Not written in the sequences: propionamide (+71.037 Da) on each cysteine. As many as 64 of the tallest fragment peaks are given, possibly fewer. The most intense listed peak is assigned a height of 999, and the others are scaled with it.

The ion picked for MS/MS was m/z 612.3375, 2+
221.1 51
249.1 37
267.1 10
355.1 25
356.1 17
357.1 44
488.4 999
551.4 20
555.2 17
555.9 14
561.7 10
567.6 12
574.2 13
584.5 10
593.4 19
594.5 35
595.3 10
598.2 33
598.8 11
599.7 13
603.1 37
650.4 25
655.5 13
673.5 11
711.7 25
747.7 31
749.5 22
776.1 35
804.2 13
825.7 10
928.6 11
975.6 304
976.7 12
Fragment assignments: y5 = 551.4; y6 = 650.4; y7 = 749.5; y9 = 975.6; y9++ = 488.4; b2 = 249.1; a2 = 221.1; y9 M+1 = 976.7
Peptide matches:
#1 TFPEVVTVFGK (confidence 0.99)
Mods: none; Elemental formula: C59H90N12O16; Calculated mass: 1222.6598 Da; Error: +0.5 ppm; Matched intensity: 75%; Backbone bonds with an ion: 4 of 10; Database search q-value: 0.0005; Observed mass: 1222.660 Da

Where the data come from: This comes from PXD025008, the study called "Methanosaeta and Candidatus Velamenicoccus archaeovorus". Metaproteomics of a methanogenic limonene-degrading enrichment culture containing Methanosaeta and the Omnitrophica (OP3) epibiont Candidatus Velamenicoccus archaeovorus, to study its predatory metabolism. Two replicate cultures were split by differential centrifugation into three cell fractions (10kS cells, 100S aggregates, 100S cells), each separated by SDS-PAGE into 10 gel slices. Sample details: run type: fraction series; organism: Methanosaeta and Candidatus Velamenicoccus archaeovorus (enrichment culture); material: cells; medium: methanogenic medium with limonene as carbon source; extract: 10 000 S pellet (10kS cells); fraction: gel slice 02. The proteins underwent trypsin digestion. Measured on LTQ Orbitrap Velos (CID). Expect fragment mass errors of up to 0.5 m/z.